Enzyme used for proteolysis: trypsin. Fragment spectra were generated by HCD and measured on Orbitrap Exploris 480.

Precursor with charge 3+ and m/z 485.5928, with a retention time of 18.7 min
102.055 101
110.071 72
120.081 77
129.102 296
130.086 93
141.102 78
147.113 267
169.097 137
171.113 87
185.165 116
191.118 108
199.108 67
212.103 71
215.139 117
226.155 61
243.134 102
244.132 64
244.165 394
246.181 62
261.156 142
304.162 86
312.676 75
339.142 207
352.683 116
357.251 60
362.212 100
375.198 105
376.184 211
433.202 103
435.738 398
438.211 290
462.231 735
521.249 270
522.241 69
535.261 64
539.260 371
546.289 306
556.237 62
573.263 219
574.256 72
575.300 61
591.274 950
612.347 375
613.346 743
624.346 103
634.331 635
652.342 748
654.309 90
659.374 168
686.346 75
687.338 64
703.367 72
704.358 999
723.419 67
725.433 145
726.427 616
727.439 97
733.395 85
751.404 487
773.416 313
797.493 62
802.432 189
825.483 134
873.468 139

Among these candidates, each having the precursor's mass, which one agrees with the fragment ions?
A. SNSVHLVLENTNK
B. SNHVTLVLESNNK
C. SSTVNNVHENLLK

The answer is B. The matched b and y ions number 2 for A, 12 for B and 2 for C.

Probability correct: 99%
Matched peaks: 147.11 y1 | 261.16 y2 | 375.20 y3 | 462.23 y4 | 591.27 y5 | 704.36 y6 | 352.68 y6(2+) | 339.14 b3 | 438.21 b4 | 539.26 b5 | 652.34 b6 | 751.40 b7 | 129.10 y1-H2O | 130.09 y1-NH3 | 244.13 y2-NH3 | 573.26 y5-H2O | 686.35 y6-H2O | 687.34 y6-NH3 | 521.25 b5-H2O | 634.33 b6-H2O | 733.40 b7-H2O | 624.35 a6 | 723.42 a7 | 215.14 internal TL | 243.13 internal LE | 102.06 imm(E) | 110.07 imm(H)